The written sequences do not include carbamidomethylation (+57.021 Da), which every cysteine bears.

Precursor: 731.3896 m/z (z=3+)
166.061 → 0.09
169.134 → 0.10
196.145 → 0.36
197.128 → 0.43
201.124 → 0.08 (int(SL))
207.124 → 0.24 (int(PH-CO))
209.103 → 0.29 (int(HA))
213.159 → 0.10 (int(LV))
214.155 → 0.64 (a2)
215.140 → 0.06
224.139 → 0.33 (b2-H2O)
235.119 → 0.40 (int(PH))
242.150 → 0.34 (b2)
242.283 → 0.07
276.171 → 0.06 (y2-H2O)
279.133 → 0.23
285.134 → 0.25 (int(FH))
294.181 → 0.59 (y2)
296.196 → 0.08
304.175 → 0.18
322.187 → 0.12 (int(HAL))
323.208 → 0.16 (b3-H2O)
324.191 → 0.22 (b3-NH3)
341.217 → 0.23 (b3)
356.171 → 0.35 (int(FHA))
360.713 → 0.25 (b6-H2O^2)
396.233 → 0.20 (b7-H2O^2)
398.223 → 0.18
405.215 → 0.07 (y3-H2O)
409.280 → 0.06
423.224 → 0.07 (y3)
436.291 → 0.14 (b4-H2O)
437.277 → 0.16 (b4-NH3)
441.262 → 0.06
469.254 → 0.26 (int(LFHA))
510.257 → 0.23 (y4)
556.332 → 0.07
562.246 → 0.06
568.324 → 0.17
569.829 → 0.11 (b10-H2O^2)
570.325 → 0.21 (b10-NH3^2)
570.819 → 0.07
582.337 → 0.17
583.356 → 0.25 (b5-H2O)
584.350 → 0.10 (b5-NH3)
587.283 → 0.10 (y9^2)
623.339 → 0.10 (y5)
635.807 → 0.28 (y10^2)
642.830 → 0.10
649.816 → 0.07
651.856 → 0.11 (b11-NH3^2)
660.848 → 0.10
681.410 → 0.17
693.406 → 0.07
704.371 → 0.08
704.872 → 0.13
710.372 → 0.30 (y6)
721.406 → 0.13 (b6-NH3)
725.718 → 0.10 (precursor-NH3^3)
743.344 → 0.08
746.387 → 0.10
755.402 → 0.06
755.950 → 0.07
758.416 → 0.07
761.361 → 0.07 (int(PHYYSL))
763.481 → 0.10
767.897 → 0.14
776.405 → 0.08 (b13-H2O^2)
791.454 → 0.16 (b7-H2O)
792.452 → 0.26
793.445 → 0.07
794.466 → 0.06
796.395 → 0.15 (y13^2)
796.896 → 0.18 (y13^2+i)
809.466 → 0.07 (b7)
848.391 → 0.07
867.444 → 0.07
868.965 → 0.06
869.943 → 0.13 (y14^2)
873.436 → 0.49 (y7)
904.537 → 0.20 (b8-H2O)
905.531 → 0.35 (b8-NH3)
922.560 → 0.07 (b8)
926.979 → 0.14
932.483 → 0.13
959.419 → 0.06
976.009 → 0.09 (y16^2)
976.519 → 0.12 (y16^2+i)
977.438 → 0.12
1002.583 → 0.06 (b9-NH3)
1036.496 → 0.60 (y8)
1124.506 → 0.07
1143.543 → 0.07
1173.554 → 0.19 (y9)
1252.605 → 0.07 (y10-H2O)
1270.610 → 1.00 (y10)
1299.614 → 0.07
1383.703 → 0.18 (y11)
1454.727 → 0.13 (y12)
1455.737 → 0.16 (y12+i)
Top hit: QLVLFHALPHYYSLSEFK (almost certain, 99%)
PTMs: none
Precursor error: +0.2 ppm
Cleavages seen: 15 of 17
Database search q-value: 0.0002
Precursor neutral mass: 2191.147 Da

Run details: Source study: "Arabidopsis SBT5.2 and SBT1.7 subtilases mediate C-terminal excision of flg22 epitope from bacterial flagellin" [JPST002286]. Sample conditions: organism: Arabidopsis thaliana; strain: Columbia; material: native 2D gel piece of submerged culture medium; genotype: wild type; medium: B5 liquid medium with 1% sucrose; extract: in-gel Lys-C/trypsin digest. Cleavage enzyme: trypsin. MS instrument: Q Exactive | fragmentation: HCD.